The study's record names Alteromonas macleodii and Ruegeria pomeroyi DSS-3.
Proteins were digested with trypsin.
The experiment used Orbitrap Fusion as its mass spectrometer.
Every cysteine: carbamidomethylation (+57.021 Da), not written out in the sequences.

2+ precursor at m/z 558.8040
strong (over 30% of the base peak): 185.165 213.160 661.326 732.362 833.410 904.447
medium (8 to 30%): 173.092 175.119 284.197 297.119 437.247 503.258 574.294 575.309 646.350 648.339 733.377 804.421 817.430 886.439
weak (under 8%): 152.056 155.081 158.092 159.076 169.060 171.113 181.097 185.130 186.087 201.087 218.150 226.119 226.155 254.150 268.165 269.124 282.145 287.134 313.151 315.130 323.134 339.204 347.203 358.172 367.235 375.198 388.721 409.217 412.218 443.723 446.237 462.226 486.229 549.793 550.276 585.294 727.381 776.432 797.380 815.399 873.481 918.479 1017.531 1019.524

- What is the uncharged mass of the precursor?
  From (m/z − 1.00728) × 2 we get 1115.593 Da.

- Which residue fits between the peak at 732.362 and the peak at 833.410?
  A residue mass of 101.048, that of threonine (T), matches the observed gap of 101.048.

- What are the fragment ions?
  y1: 175.119
y3: 375.198
y4: 446.237
y5: 503.258
y6: 574.294
y7: 661.326
y8: 732.362
y9: 833.410
y10: 904.447
y11: 1017.531
b2: 213.160
b3: 284.197
y1-17: 158.092
y2-17: 287.134
y3-17: 358.172
y5-17: 486.229
y9-18: 815.399
y10-18: 886.439
y10-18^2: 443.723
b4-18: 367.235
a2: 185.165
prec-18^2: 549.793
AT-18 internal: 155.081
AS internal: 159.076
AT internal: 173.092
IA internal: 185.130
AE internal: 201.087

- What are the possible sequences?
  VIATASAGAAER 0.99
Probable second peptide in the scan: EGQASALDTAR (2+, m/z 559.78): b3 315.130, y3 347.203, y6 646.350, y8 804.421